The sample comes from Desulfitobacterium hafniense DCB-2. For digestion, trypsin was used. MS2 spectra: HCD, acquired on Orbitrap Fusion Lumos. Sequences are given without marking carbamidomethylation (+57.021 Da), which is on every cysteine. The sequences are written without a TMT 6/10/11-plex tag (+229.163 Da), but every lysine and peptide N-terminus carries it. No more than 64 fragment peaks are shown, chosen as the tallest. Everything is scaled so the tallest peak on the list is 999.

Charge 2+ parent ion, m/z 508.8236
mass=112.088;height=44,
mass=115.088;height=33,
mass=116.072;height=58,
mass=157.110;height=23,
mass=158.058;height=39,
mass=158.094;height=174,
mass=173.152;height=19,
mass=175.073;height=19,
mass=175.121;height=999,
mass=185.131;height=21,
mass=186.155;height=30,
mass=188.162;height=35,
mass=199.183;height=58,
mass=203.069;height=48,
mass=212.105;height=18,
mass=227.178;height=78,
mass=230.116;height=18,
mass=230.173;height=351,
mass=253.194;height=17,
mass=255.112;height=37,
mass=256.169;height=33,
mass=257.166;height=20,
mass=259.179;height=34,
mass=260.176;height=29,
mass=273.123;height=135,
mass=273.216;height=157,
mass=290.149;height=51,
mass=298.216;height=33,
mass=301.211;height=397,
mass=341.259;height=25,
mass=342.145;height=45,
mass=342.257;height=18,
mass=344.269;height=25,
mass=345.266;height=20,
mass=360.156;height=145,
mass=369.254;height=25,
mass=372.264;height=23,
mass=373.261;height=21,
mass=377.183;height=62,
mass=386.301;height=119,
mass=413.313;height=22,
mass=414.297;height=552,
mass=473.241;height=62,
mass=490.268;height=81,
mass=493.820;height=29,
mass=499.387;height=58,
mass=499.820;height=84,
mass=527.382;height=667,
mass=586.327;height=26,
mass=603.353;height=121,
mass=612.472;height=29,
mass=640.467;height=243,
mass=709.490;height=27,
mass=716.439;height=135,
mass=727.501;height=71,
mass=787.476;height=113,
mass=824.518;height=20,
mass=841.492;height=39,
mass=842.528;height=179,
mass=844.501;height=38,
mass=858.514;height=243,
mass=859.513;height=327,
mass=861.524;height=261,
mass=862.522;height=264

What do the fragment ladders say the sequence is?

From precursor m/z 508.8236 and charge 2+, the neutral mass comes to 1015.633 Da.

y series, read from the C-terminus, starting from water plus a proton (19.018):
y1 175.121: +156.103 = R
y2 290.149: +115.028 = D
y3 377.183: +87.034 = S
y4 490.268: +113.085 = L/I
y5 603.353: +113.085 = L/I
y6 716.439: +113.086 = L/I
Last y -> MH+ (whole peptide): 300.20 = A with the terminal +229.16

b ladder from the N-terminus, baseline proton = 1.007:
b1 301.211: +300.204 = A with the terminal +229.16
b2 414.297: +113.086 = L/I
b3 527.382: +113.085 = L/I
b4 640.467: +113.085 = L/I
b5 727.501: +87.034 = S
b6 842.528: +115.027 = D
Subtracting water and the last b ion from MH+: 156.10 = R

Matched peptide: AILLSDR. Calculated mass: 1015.623 Da. The steps do not tell L from I, so the letters chosen there are not shown by the ladders.

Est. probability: 0.99
Peak labels: {"175.121": "y(1)", "527.382": "b(3)", "414.297": "b(2)", "301.211": "b(1)", "230.173": "tag ion", "640.467": "b(4)", "842.528": "b(6)", "158.094": "y(1)-NH3", "273.216": "a(1)", "360.156": "y(3)-NH3", "716.439": "y(6)", "273.123": "y(2)-NH3", "603.353": "y(5)", "386.301": "a(2)", "499.820": "precursor-H2O++", "490.268": "y(4)", "227.178": "internal-IL", "727.501": "b(5)", "473.241": "y(4)-NH3", "377.183": "y(3)", "199.183": "internal-IL-CO", "499.387": "a(3)", "290.149": "y(2)", "203.069": "internal-SD", "112.088": "R-NH3 immonium", "612.472": "a(4)", "709.490": "b(5)-H2O", "586.327": "y(5)-NH3", "157.110": "y(1)-H2O", "824.518": "b(6)-H2O", "175.073": "internal-SD-CO"}